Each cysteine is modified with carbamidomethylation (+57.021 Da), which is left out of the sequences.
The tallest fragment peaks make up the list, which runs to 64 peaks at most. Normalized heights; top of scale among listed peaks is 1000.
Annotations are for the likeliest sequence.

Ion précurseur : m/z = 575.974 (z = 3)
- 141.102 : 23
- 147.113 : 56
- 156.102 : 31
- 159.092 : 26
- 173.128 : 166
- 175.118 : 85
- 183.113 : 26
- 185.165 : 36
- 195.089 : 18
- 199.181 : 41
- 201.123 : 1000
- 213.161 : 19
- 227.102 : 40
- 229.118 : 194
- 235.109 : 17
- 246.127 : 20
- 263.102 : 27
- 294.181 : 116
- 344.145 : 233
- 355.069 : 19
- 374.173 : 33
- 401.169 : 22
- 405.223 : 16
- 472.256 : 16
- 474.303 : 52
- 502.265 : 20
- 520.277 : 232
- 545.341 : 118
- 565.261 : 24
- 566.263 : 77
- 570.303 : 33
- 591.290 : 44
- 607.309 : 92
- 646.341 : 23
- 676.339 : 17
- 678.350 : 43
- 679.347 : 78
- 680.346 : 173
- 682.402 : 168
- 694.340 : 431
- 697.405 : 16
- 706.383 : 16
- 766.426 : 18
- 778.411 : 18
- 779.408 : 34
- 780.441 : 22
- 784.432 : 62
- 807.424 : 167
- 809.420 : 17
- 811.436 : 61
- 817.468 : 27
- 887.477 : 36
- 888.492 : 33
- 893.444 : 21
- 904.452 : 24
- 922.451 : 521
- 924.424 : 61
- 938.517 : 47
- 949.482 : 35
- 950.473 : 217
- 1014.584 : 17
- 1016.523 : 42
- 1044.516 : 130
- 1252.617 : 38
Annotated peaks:
175.118 y_1 +R
474.303 y_4 +IVS
545.341 y_5 +A
682.402 y_6 +H
811.436 y_7 +E
678.350 y_12^2
697.405 b_6
784.432 b_7 +S
1044.516 b_9 +ME
591.290 b_10^2 +H
1252.617 b_11 +A
766.426 b_7-H2O
1016.523 a_9
570.303 prec-NH3^3
Sequences that fit: {"VRDVINSMEHAIVSR": "secure"}
PTMs: none; Chemical formula: C72H124N24O23S; Monoisotopic mass: 1724.8992 Da; From protein: Short-chain dehydrogenase/reductase family 9C member 7 (SDR9C7, Q8NEX9); Residues: 257-271; Neutral mass: 1724.900 Da; Order not shown by the fragments: V1-D3, V4-N6, I12-S14
Likely also present: DIDISSPEFK, 2+, precursor 575.79. Ions: y_1 147.113, b_2 229.118, y_2 294.181, b_3 344.145, y_4 520.277, y_5 607.309, y_6 694.340, y_7 807.424, y_8 922.451

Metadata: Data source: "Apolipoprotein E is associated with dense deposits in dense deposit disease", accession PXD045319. The sample under study is from Homo sapiens. For digestion, trypsin was used.